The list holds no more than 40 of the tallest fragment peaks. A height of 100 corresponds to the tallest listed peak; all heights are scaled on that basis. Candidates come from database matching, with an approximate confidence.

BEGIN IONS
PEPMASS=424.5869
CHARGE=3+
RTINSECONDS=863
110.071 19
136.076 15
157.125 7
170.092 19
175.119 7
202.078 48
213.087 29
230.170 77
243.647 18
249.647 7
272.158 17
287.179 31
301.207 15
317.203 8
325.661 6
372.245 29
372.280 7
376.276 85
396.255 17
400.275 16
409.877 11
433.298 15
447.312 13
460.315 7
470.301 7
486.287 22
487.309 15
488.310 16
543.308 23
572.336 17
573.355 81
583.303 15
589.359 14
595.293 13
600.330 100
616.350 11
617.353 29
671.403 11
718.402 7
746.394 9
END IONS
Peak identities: intact tag at 230.170; y4++ at 287.179; b1+ at 301.207; b2+ at 372.245; y1+ at 376.276; y2+ at 447.312; b3+ at 486.287; b4+ at 543.308; a5+ at 572.336; y4+ at 573.355; b5-NH3+ at 583.303; b5+ at 600.330
Best match: (+229.16)-AANGGVGS(-18.01)AK(+229.16)
Confidence: 90%
Not ruled out: none found
Modifications: a TMT 6/10/11-plex tag on the N-terminus, dehydration on S8 and a TMT 6/10/11-plex tag on K10
Monoisotopic mass: 1270.7399 Da
Mass error: -0.8 ppm
Neutral mass: 1270.739 Da
Order taken from the database: G7-S8

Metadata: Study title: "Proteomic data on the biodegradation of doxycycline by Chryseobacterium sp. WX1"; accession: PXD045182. Sampled organism(s): Chryseobacterium sp. P567. Sample conditions: strain: WX1; material: cells; time: 24 h; medium: doxycycline degradation medium. Enzyme used for proteolysis: trypsin. Fragmentation was carried out by HCD, with Orbitrap Exploris 480 as the instrument.